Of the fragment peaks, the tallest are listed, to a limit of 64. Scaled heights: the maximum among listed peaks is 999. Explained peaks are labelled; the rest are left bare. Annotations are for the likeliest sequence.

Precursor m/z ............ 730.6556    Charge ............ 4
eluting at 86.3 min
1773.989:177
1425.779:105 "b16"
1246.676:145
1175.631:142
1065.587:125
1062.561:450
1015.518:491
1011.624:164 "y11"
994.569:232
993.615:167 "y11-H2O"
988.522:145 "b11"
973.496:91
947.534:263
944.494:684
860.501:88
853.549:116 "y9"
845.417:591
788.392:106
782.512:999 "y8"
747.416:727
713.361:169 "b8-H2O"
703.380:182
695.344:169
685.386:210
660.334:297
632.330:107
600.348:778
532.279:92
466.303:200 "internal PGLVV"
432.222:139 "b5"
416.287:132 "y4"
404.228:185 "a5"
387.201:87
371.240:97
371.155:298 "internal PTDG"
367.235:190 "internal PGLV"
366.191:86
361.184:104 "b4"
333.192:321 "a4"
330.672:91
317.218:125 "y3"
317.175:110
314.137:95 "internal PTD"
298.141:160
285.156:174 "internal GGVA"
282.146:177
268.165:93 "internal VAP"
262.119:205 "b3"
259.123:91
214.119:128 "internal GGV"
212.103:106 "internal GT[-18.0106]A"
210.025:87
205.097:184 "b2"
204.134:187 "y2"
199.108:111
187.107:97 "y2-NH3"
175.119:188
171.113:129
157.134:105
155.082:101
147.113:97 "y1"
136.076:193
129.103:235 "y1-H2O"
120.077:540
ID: FGGVAPTTSVALGT[-18.0106]ALPTDGIGTAPGLVVIGK
Estimated confidence: outside chance
Other possibilities: FGGVAPTTSVALGTALPTD[-18.0106]GIGTAPGLVVIGK [outside chance]; FGGVAPTTSVALGTALPT[-18.0106]DGIGTAPGLVVIGK [outside chance]
The peaks do not settle the modification site.

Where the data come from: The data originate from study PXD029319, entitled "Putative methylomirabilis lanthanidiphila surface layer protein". Material from Candidatus Methylomirabilis lanthanidiphila was analysed. Recorded for this sample: material: enriched S-layer patches from bioreactor enrichment culture; medium: nitrite mineral medium with methane; extract: S-layer enrichment (SDS boiling, ultracentrifugation). Proteins were cut into peptides with trypsin. Which instrument? Q Exactive.